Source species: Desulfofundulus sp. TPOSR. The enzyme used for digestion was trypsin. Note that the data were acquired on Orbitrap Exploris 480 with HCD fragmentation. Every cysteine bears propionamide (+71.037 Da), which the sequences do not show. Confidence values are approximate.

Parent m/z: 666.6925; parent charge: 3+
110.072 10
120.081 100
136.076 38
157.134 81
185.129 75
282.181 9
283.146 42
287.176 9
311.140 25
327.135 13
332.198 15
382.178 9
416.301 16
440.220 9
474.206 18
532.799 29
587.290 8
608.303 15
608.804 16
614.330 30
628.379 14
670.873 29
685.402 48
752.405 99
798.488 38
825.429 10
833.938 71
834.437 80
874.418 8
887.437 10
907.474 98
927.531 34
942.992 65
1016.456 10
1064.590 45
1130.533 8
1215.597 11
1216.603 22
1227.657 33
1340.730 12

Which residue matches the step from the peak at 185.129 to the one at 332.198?
The peaks are 147.069 apart, matching phenylalanine (F) with residue mass 147.068.

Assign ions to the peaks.
- 110.072: H immonium
- 120.081: F immonium
- 136.076: Y immonium
- 157.134: a2
- 185.129: b2
- 283.146: internal-FY-CO
- 311.140: internal-FY
- 327.135: internal-YY
- 332.198: b3
- 382.178: internal-AFY
- 416.301: y3
- 440.220: internal-YYL
- 474.206: internal-FYY
- 532.799: y9++
- 587.290: internal-FYYL
- 614.330: y10++
- 628.379: y5
- 670.873: y11++
- 685.402: y6
- 752.405: y12++
- 798.488: y7
- 825.429: y13-NH3++
- 833.938: y13++
- 834.437: y13++ iso1
- 907.474: y14++
- 927.531: y8
- 942.992: y15++
- 1064.590: y9
- 1227.657: y10
- 1340.730: y11

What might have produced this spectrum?
1. LAFYYLYHELGPDRIK (almost certain)

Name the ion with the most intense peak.
The annotation at m/z 120.081 is F immonium, which stands for the immonium ion of phenylalanine.

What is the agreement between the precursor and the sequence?
Error +7.3 ppm vs. calculated m/z 666.6876.

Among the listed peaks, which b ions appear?
b2 and b3.